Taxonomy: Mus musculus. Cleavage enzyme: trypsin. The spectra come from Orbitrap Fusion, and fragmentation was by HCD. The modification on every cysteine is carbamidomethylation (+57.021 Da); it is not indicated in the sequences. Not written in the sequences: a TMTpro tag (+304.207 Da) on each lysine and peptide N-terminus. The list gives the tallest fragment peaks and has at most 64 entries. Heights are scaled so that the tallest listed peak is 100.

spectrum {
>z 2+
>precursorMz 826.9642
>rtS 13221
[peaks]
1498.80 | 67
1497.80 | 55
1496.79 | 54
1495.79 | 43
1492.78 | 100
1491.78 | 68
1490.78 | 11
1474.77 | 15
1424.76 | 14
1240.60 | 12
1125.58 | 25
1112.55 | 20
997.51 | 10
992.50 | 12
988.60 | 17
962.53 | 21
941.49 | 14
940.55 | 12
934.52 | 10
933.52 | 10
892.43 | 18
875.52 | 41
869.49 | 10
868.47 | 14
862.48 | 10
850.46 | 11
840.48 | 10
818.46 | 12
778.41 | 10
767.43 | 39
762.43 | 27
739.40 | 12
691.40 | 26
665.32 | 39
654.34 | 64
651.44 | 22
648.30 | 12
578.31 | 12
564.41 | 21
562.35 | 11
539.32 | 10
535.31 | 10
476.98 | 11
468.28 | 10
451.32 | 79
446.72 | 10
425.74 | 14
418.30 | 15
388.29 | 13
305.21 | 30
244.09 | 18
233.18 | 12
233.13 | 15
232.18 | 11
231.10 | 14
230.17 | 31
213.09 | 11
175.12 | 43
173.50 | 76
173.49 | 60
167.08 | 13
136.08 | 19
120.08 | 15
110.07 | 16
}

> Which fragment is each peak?
y1 +R (175.12), y5 (665.32), y6 +L (778.41), y8 +AL (962.53), b3 +GSL (562.35), b4 +E (691.40), b5 +A (762.43), b6 +L (875.52), b7 +L (988.60), y5-NH3 (648.30), immonium Y (136.08), tag ion (305.21)

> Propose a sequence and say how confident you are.
GSLEALLPYTER
Confidence: very high

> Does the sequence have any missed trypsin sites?
No.

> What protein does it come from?
Transducin beta-like protein 3 (Tbl3, Q8C4J7), residues 755 to 766.

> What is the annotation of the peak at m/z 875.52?
m/z 875.52 represents b6, namely the first 6 residues (GSLEAL), charge 1+.

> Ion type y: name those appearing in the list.
y1, y5, y6 and y8.